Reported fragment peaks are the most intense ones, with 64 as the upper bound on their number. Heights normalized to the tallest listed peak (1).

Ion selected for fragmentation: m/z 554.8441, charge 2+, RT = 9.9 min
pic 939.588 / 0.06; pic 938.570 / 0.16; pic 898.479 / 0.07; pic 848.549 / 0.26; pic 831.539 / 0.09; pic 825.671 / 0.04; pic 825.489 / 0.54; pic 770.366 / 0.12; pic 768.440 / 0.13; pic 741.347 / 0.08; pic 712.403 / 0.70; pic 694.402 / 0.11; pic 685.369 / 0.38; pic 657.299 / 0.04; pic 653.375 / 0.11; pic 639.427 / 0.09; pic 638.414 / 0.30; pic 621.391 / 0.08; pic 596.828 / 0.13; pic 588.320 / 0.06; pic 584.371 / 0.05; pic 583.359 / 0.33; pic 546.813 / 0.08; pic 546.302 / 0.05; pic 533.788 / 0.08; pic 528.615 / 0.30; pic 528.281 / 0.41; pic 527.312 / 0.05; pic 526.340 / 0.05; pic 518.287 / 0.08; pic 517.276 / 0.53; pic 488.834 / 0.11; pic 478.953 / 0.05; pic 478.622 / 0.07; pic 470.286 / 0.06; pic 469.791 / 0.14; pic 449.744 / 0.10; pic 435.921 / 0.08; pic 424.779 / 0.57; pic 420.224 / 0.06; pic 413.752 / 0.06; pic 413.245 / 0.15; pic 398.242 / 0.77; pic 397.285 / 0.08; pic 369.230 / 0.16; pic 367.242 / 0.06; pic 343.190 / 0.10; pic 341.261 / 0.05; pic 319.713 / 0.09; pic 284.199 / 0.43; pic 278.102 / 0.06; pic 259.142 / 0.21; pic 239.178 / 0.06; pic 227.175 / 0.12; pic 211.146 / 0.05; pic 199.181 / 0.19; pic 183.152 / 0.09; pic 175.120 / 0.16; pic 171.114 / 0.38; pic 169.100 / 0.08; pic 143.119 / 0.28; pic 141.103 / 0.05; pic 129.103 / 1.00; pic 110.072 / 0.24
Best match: AVIIEGKPPGK (almost certain, 99%)
PTMs: none
Calculated mass: 1107.6652 Da
Intensity explained: 43%
Backbone bonds with an ion: 6 of 10
Protein: Aldehyde ferredoxin oxidoreductase (DEACI_1412, A0A8S0WN67)
Protein's organism: Acididesulfobacillus acetoxydans
Observed mass: 1107.674 Da
Labelled peaks: 129.103 is y1-18; 143.119 is a2; 171.114 is b2; 284.199 is b3; 397.285 is b4; 398.242 is y4; 413.245 is y8(2+); 469.791 is y9(2+); 526.340 is y5; 583.359 is y6; 712.403 is y7; 825.489 is y8; 938.570 is y9

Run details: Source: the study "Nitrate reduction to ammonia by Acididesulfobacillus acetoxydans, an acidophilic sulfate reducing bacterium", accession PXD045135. This one is from Acididesulfobacillus acetoxydans. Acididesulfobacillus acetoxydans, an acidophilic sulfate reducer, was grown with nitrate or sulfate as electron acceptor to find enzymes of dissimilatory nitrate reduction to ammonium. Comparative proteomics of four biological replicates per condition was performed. The sample: strain: DSM 29876; material: cells; medium: anoxic basal medium with glycerol and yeast extract; time: mid-exponential phase; treatment: sulfate as electron acceptor (20 mM sulfate). Enzyme used for proteolysis: trypsin. Instrument and fragmentation method: Orbitrap Exploris 480, HCD.